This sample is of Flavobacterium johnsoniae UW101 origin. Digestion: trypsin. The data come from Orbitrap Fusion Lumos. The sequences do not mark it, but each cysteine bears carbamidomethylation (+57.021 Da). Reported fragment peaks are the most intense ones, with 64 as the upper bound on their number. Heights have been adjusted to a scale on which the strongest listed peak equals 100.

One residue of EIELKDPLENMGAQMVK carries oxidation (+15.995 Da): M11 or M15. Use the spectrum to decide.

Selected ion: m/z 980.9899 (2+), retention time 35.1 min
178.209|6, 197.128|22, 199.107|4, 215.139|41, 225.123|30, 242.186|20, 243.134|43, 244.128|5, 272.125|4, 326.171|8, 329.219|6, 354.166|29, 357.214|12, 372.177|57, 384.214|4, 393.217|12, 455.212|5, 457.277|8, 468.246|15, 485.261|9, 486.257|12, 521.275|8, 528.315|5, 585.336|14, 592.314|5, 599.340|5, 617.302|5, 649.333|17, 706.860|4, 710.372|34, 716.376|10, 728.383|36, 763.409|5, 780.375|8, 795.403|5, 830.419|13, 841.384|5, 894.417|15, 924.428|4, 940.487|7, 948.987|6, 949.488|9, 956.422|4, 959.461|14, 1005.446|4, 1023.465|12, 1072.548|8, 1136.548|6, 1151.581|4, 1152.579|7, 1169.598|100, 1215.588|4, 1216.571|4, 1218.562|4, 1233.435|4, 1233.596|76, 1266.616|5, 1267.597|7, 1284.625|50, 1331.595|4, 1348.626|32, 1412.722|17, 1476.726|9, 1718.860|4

ion(s): y3 at 393.217, y4 at 521.275 and y6 at 649.333 | fits: M15 | does not fit: M11. The site turns out to be M15: EIELKDPLENMGAQM(+15.99)VK.

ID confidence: firm
Explained peaks:
y3 +M(+15.99)VK 393.22
y4 +Q 521.28
y5 +A 592.31
y6 +G 649.33
y7 +M 780.38
y8 +N 894.42
y9 +E 1023.47
y10 +L 1136.55
y11 +P 1233.60
y11^2 617.30
y12 +D 1348.63
y13 +K 1476.73
y14^2 +L 795.40
y15 +E 1718.86
b2 +EI 243.13
b3 +E 372.18
b4 +L 485.26
b6 +KD 728.38
y3-CH4SO 329.22
y4-CH4SO 457.28
y5-CH4SO 528.32
y6-CH4SO 585.34
y7-CH4SO 716.38
y8-CH4SO 830.42
y9-CH4SO 959.46
y9-H2O 1005.45
y10-CH4SO 1072.55
y11-CH4SO 1169.60
y11-H2O 1215.59
y11-NH3 1216.57
y12-CH4SO 1284.63
y12-NH3 1331.60
y13-CH4SO 1412.72
y14-CH4SO^2 763.41
b2-H2O 225.12
b3-H2O 354.17
b6-H2O 710.37
a2 215.14
precursor-CH4SO^2 948.99
internal-LK 242.19
internal-KD 244.13
internal-DPL 326.17
internal-LKD 357.21
internal-DPLE 455.21
internal-ELKD 486.26
precursor-CH4SO^2 isotope 949.49